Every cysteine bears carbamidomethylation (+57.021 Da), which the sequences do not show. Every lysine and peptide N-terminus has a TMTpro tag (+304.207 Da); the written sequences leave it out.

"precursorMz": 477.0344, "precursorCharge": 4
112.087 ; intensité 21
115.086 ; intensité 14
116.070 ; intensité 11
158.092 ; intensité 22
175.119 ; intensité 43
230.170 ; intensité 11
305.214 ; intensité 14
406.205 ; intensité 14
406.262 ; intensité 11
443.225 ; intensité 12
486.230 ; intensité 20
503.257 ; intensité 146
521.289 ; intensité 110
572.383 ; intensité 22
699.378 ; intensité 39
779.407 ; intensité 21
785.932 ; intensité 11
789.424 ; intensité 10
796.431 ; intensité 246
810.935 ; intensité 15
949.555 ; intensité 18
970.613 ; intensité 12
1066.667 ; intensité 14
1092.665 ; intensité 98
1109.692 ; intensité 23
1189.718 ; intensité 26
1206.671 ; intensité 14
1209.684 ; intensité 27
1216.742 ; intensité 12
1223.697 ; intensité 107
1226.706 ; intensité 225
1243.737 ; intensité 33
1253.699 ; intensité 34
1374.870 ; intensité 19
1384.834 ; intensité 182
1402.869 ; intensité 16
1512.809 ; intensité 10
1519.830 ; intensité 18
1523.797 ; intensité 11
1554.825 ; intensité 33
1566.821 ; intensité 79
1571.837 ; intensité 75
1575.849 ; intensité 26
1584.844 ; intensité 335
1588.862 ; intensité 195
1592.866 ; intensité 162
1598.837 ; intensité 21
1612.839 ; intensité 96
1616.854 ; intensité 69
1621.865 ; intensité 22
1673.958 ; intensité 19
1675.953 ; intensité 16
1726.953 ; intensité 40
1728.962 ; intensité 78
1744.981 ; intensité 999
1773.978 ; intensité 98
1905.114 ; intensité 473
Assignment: TDKRPPVPSSGR
Estimated confidence: firm
Elemental formula: C70[13C]14H143N21[15N]4O24
Mass error: -0.2 ppm
Explained intensity: 34%
Order not fixed by the main ion series: K3-R4, P6-V7, S9-G11
Peak annotations:
ion	m/z
imm(R-NH3)	112.087
y1-NH3	158.092
y1	175.119
whole tag	305.214
y4	406.205
b1	406.262
y5-NH3	486.230
y5	503.257
b2	521.289
y7	699.378
y8-NH3	779.407
y8	796.431
b4-NH3	1092.665
b4	1109.692
b5-NH3	1189.718
a7	1374.870
y10	1384.834
b7	1402.869
precursor	1905.114

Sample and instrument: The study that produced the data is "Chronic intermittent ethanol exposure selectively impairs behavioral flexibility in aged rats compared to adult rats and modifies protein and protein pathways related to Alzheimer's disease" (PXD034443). Species sampled: Rattus norvegicus. Recorded for this sample: material: hippocampus; time: aged (70 weeks old at start); tmt mix: ethanol gavage and water gavage rats; fraction: 10. For digestion, trypsin was used. Recorded on Q Exactive HF.